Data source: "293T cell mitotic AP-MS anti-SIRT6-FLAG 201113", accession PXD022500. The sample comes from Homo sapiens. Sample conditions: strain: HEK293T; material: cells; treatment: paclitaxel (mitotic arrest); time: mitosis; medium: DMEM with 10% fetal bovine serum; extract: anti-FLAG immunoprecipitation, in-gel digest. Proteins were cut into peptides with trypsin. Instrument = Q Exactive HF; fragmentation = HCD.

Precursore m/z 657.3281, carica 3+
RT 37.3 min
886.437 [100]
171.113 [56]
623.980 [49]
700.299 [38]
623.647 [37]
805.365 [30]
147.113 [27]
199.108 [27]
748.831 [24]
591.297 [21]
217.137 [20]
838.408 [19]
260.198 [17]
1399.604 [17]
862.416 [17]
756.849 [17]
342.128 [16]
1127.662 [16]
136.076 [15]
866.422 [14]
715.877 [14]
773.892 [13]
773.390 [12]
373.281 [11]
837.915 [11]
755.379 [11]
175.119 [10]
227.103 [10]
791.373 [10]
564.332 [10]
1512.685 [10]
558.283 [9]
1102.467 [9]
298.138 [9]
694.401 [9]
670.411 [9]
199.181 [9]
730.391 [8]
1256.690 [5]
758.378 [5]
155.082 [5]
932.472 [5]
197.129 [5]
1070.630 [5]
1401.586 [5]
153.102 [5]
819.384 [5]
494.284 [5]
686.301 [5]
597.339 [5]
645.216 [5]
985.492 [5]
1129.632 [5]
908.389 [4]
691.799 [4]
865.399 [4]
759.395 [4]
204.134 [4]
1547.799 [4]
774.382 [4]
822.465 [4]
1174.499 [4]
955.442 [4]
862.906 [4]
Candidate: TPPEDC[+71.0371]EGPFRPAEILK
Match confidence: 0.90
Chemical formula: C87H136N22O28S; Explained intensity: 54%; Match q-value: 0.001; From protein: Nuclear pore complex protein Nup153 (NUP153, P49790); Position in protein: 588-604; Organism: Homo sapiens; Order taken from the database: P9-R11, P12-E14
Fragment annotation: y1 147.11, a2 171.11, b2 199.11, y2 260.20, int(PAE) 298.14, int(PED) 342.13, y3 373.28, y10^2+ 564.33, y15^3+ 591.30, y16^3+ 623.65, y16^3+ 13C 623.98, int(PEDC[+71.0371]E) 645.22, y6 670.41, y12^2+ 715.88, y13^2+ 773.39, y13^2+ 13C 773.89, y14^2+ 837.92, y15^2+ 886.44, precursor^2+ 985.49, y9 1070.63, y10 1127.66, y11 1256.69